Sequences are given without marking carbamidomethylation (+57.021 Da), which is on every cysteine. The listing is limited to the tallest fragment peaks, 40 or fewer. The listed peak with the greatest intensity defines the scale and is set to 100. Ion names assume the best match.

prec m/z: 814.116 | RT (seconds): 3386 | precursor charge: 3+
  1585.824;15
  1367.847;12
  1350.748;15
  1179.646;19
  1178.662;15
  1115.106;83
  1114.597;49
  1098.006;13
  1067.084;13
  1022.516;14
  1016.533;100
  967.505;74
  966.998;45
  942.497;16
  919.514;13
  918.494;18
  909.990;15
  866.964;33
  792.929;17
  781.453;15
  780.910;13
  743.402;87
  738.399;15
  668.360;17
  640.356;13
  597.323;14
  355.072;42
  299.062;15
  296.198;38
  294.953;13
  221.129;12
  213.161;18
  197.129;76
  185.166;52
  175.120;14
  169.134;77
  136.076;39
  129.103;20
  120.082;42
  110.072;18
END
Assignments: 175.120 y1, 597.323 y4, 668.360 y5, 781.453 y6, 1178.662 y9, 640.356 y10++, 1350.748 y11, 792.929 y13++, 909.990 y15++, 966.998 y16++, 1016.533 y17++, 1114.597 y19++, 743.402 y19+++, 213.161 b2, 185.166 a2, 169.134 internal PV-CO, 197.129 internal PV, 296.198 internal PVV, 110.072 imm(H), 120.082 imm(F), 136.076 imm(Y), 967.505 y16++ M+1, 1115.106 y19++ M+1
Best match: VIPVVNSFYAATFLHLAHVWR (high, 99%)
Mods: none; Elemental formula: C119H174N30O26; Calculated monoisotopic mass: 2439.3216 Da; Share of listed intensity explained: 76%; Organism: Homo sapiens

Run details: Sample: Homo sapiens. Cleaved with trypsin. The technique used to fragment the peptides was HCD.